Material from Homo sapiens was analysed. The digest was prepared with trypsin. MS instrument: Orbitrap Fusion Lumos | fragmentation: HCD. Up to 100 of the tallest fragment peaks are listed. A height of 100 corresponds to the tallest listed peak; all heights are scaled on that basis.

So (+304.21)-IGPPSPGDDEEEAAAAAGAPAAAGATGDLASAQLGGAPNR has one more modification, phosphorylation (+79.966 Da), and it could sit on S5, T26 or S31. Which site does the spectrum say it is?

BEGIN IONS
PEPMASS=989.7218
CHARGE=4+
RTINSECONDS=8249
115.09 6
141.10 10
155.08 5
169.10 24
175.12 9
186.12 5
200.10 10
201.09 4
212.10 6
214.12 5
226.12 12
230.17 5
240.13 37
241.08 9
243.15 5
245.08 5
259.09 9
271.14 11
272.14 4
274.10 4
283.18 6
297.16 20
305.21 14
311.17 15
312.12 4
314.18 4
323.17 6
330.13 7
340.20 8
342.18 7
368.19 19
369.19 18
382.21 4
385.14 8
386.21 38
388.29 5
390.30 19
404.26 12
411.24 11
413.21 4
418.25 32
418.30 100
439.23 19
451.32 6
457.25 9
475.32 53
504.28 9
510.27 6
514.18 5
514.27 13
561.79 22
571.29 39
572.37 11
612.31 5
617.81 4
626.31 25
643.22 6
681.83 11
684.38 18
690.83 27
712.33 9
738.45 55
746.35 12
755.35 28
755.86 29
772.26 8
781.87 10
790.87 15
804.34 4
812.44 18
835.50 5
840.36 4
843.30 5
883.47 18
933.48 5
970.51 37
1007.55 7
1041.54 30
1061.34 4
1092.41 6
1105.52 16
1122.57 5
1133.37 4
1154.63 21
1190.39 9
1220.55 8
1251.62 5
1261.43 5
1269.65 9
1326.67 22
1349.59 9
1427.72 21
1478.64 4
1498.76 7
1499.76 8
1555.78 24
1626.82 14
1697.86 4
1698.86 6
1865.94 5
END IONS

Putting the modification on S5 matches b8 at 1105.52, y15 at 1427.72 and y17 at 1555.78; putting it on T26 does not. y10 at 970.51, y11 at 1041.54 and y17 at 1555.78: consistent with S5, not with S31. The peptide is (+304.21)-IGPPS(+79.97)PGDDEEEAAAAAGAPAAAGATGDLASAQLGGAPNR, with the modification on S5.

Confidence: very high
Peak labels:
m/z 141.10: int(AP-28)
m/z 155.08: int(GP)
m/z 169.10: int(AP)
m/z 175.12: y1
m/z 200.10: int(AQ)
m/z 201.09: int(EA)
m/z 212.10: int(PN)
m/z 214.12: int(AAA)
m/z 226.12: int(GAP)
m/z 240.13: int(APA)
m/z 241.08: int(EE-18)
m/z 245.08: int(DE)
m/z 259.09: int(EE)
m/z 271.14: int(AAAG)
m/z 272.14: y2-17
m/z 274.10: int(TGD)
m/z 297.16: int(AGAP)
m/z 305.21: tag ion
m/z 311.17: int(APAA)
m/z 312.12: int(EEA-18)
m/z 330.13: int(EEA)
m/z 368.19: int(PAAAG)
m/z 369.19: y3-17
m/z 385.14: int(PGDD)
m/z 386.21: y3
m/z 390.30: a1
m/z 418.30: b1
m/z 439.23: int(PAAAGA)
m/z 457.25: y4
m/z 475.32: b2
m/z 514.18: int(PGDDE)
m/z 514.27: y5
m/z 571.29: y6
m/z 572.37: b3
m/z 643.22: int(PGDDEE)
m/z 684.38: y7
m/z 738.45: b5-98
m/z 812.44: y8
m/z 835.50: b6-98
m/z 883.47: y9
m/z 933.48: b6
m/z 970.51: y10
m/z 1007.55: b8-98
m/z 1041.54: y11
m/z 1105.52: b8
m/z 1122.57: b9-98
m/z 1154.63: y12
m/z 1220.55: b9
m/z 1251.62: b10-98
m/z 1269.65: y13
m/z 1326.67: y14
m/z 1349.59: b10
m/z 1427.72: y15
m/z 1478.64: b11
m/z 1498.76: y16
m/z 1499.76: y16 isotope
m/z 1555.78: y17
m/z 1626.82: y18
m/z 1697.86: y19
m/z 1698.86: y19 isotope
m/z 1865.94: y21